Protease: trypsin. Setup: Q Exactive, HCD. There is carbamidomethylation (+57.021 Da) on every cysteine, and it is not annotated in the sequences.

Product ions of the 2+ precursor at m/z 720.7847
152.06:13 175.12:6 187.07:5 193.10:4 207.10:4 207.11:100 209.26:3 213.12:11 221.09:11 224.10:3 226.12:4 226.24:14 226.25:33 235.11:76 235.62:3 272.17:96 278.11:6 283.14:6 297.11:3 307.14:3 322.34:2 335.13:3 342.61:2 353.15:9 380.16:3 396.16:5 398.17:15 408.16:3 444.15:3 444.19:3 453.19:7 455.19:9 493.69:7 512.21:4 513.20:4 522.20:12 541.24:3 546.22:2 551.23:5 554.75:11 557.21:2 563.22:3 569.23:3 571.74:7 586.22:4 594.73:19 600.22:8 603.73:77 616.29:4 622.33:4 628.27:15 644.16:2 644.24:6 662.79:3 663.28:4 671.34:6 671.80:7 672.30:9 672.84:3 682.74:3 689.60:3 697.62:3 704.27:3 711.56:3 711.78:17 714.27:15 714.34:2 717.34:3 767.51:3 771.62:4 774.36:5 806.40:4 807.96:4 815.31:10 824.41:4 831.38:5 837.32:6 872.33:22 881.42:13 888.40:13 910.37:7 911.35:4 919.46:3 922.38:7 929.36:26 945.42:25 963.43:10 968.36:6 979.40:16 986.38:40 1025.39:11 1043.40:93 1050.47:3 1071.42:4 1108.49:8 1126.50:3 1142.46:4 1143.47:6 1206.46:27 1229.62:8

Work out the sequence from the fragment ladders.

The precursor has m/z 720.7847 and charge 2+, which gives a neutral mass of 1439.555 Da.

y series read C-terminus first; origin at water plus a proton (19.018):
y1 175.12: +156.10 = R
y2 272.17: +97.05 = P
y3 453.19: +181.02 = T(+79.97)
y4 600.22: +147.03 = M(+15.99)
y5 714.27: +114.05 = N
y6 815.31: +101.04 = T
y7 872.33: +57.02 = G
y8 929.36: +57.03 = G
y9 986.38: +57.02 = G
y10 1043.40: +57.02 = G
y11 1206.46: +163.06 = Y
Beyond the last y ion, up to the whole peptide (MH+): 234.10 = a gap that may be A + Y, or F + S, or H + P (this step gives no order)

b series, reading in from the N-terminus, initial value a proton (1.007):
b2 235.11: +234.10 = a gap that may be A + Y, or F + S, or H + P (this step gives no order)
b3 398.17: +163.06 = Y
b4 455.19: +57.02 = G
b5 512.21: +57.02 = G
b6 569.23: +57.02 = G

Partial sequence: [234.10]YGGGGTNM[+15.9949]T[+79.9663]PR.

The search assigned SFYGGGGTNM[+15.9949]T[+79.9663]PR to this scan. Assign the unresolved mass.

234.10 Da is SF, whose residues add up to 234.100.
Calculated mass 1439.554 Da; observed 1439.555 Da.

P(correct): 99%
Peak assignments: 175.12 -> y1; 193.10 -> YG-CO internal; 207.11 -> a2; 221.09 -> YG internal; 235.11 -> b2; 272.17 -> y2; 278.11 -> YGG internal; 335.13 -> YGGG internal; 380.16 -> b3-H2O; 398.17 -> b3; 408.16 -> y6++; 453.19 -> y3; 455.19 -> b4; 493.69 -> y9++; 512.21 -> b5; 513.20 -> y10-H2O++; 522.20 -> y10++; 541.24 -> a6; 551.23 -> b6-H2O; 554.75 -> y11-H3PO4++; 569.23 -> b6; 571.74 -> y11-CH4SO++; 594.73 -> y11-H2O++; 600.22 -> y4; 603.73 -> y11++; 616.29 -> y5-H3PO4; 671.80 -> p-H3PO4++; 672.30 -> p-H3PO4++ 13C; 711.78 -> p-H2O++; 714.27 -> y5; 717.34 -> y6-H3PO4; 774.36 -> y7-H3PO4; 815.31 -> y6; 831.38 -> y8-H3PO4; 872.33 -> y7; 888.40 -> y9-H3PO4; 911.35 -> y8-H2O; 922.38 -> y9-CH4SO; 929.36 -> y8; 945.42 -> y10-H3PO4; 968.36 -> y9-H2O; 979.40 -> y10-CH4SO; 986.38 -> y9; 1025.39 -> y10-H2O; 1043.40 -> y10; 1071.42 -> b11-H3PO4; 1108.49 -> y11-H3PO4; 1142.46 -> y11-CH4SO; 1206.46 -> y11